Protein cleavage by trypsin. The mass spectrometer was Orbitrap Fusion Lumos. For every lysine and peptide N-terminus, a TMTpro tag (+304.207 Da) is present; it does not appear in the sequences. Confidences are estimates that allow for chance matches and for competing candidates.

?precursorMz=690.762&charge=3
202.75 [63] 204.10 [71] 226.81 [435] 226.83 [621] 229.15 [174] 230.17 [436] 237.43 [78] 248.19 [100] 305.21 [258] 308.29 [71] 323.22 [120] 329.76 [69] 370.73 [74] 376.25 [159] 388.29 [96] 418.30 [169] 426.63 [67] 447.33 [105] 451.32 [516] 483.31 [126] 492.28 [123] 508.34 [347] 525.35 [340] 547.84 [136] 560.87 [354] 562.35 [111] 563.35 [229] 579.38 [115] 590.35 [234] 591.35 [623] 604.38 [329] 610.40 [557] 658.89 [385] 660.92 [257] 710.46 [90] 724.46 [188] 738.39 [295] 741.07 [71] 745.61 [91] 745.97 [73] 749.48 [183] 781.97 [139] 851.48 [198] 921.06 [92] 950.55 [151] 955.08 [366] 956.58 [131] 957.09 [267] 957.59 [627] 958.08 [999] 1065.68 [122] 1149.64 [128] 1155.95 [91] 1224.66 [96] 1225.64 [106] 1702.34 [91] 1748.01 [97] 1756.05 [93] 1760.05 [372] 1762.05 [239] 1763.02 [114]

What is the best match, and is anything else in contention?
AKLQAVLDN[Deamidated]GK (prob. 99%)

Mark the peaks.
305.21 -> cleaved tag, 376.25 -> b(1), 451.32 -> y(1), 508.34 -> y(2), 525.35 -> b(4)²⁺, 560.87 -> b(5)²⁺, 610.40 -> b(6)²⁺, 724.46 -> b(8)²⁺, 738.39 -> y(4), 781.97 -> b(9)²⁺, 851.48 -> y(5), 950.55 -> y(6), 1149.64 -> y(8)

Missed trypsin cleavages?
Yes, 1; the enzyme did not cut after K2.